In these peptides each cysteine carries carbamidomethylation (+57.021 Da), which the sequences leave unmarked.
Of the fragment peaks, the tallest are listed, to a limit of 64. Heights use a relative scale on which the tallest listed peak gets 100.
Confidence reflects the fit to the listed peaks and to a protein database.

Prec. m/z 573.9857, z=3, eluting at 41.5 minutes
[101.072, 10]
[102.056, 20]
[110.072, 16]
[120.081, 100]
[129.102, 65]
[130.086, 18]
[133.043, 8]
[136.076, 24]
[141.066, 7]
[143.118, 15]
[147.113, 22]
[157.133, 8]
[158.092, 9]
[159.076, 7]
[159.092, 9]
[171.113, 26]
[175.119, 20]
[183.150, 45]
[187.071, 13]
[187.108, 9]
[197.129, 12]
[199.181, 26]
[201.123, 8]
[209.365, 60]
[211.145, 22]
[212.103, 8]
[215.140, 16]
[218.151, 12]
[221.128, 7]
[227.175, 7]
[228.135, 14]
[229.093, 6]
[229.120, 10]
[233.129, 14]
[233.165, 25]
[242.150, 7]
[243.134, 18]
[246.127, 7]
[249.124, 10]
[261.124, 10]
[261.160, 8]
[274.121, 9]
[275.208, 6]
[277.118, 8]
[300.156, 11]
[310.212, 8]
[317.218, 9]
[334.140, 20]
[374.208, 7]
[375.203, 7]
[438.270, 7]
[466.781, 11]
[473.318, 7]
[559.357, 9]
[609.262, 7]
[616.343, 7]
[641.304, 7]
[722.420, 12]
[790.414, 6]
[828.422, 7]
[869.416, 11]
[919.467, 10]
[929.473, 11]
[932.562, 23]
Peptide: LGEFLNNPLYNKVAK
Reliability: firm, 99%
PTMs: none; Monoisotopic mass: 1718.9356 Da; Precursor neutral mass: 1718.935 Da
Assigned peaks:
* 102.056 = immonium E
* 120.081 = immonium F
* 129.102 = y1-H2O
* 130.086 = y1-NH3
* 136.076 = immonium Y
* 143.118 = a2
* 147.113 = y1
* 171.113 = b2
* 201.123 = y2-NH3
* 218.151 = y2
* 300.156 = b3
* 317.218 = y3
* 334.140 = int GEF
* 374.208 = int PLY
* 375.203 = int FLN
* 466.781 = y8²⁺
* 559.357 = y5
* 616.343 = int PLYNK
* 722.420 = y6
* 932.562 = y8

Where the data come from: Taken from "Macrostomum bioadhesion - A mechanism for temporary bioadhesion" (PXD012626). In terms of species, the sample is from Macrostomum lignano. Experimental condition: strain: DV1. Peptides were produced with trypsin as the protease. For these measurements the instrument was Q Exactive and fragmentation was done by HCD.